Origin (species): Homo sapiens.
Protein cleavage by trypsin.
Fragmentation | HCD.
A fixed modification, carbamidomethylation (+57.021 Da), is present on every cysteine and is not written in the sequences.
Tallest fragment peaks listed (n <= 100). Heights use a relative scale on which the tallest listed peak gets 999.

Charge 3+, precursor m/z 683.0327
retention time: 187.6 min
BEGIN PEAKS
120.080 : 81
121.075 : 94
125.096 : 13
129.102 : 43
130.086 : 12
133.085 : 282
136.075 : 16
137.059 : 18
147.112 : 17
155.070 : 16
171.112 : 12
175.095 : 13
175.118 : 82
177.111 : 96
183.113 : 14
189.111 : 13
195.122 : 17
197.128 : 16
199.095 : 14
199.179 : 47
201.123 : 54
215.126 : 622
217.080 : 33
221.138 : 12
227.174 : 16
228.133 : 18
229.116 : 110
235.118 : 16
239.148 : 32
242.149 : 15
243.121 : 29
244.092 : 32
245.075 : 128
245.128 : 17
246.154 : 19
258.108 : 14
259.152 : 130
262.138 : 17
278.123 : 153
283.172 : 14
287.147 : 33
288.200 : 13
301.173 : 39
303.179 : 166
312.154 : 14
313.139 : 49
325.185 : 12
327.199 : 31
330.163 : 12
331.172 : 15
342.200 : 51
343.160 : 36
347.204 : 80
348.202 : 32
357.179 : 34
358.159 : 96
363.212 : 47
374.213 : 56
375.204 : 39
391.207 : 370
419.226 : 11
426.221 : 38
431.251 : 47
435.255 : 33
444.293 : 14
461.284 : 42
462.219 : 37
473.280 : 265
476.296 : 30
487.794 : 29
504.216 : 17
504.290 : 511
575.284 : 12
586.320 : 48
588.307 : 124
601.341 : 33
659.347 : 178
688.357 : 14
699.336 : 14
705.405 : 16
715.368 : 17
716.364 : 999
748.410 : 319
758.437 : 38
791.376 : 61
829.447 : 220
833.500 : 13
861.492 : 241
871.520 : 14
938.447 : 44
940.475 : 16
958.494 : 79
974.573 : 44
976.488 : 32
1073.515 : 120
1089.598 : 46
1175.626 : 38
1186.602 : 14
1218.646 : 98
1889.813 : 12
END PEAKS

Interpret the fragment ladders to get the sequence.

Precursor m/z 683.0327, charge 3+, neutral mass 2046.076 Da.

Starting from water plus a proton (19.018), the y series reads from the C-terminus:
y1 175.118: +156.100 = R
y2 246.154: +71.036 = A
y3 374.213: +128.059 = Q
y4 473.280: +99.067 = V
y5 588.307: +115.027 = D
y6 659.347: +71.040 = A
y7 716.364: +57.017 = G
y8 829.447: +113.083 = L/I
y9 958.494: +129.047 = E
y10 1073.515: +115.021 = D
y11 1186.602: +113.087 = L/I
Intact peptide (MH+) less the final y ion: 860.48 = a gap (residues unknown)

We read the b series from the N-terminus, starting from a proton (1.007):
b2 278.123: +277.116 = perhaps N + Y (order unknown)
b3 391.207: +113.084 = L/I
b4 504.290: +113.083 = L/I
b5 601.341: +97.051 = P
b6 748.410: +147.069 = F
b7 861.492: +113.082 = L/I
b8 974.573: +113.081 = L/I
b9 1089.598: +115.025 = D
b10 1218.646: +129.048 = E

That gives [277.116 Da]LLPFLLDELGADVQAR; these steps do not settle the rest. L stands for leucine or isoleucine, which have the same mass.

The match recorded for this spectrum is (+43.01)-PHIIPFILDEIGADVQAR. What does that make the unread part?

- (+43.01)-PH: calculated 277.117, observed 277.116
Its calculated mass is 2046.090 Da, and the precursor gives 2046.076.

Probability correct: 0.99
What each peak is: {"y7": 716.364, "b4": 504.290, "b3": 391.207, "b6": 748.410, "y4": 473.280, "b7": 861.492, "y8": 829.447, "y6": 659.347, "b2": 278.123, "int. DE": 245.075, "y5": 588.307, "y10": 1073.515, "int. LD": 229.116, "b10": 1218.646, "int. LDE": 358.159, "y1": 175.118, "immonium F": 120.080, "y9": 958.494, "y3": 374.213, "int. LD-CO": 201.123, "int. ILD": 342.200, "int. PFILD": 586.320, "b7^2": 431.251, "a3": 363.212, "int. II-CO": 199.179, "b9": 1089.598, "b8": 974.573, "int. HIIP": 461.284, "b5^2": 301.173, "int. DVQ": 343.160, "b5": 601.341, "int. DE-CO": 217.080, "int. GAD": 244.092, "a4": 476.296, "b8^2": 487.794, "y2": 246.154, "int. VQ": 228.133, "y13-NH3^2": 715.368, "int. PF": 245.128, "y9-H2O": 940.475, "int. II": 227.174, "int. IGA": 242.149, "y7-NH3": 699.336, "y11": 1186.602, "a7": 833.500, "int. IG": 171.112}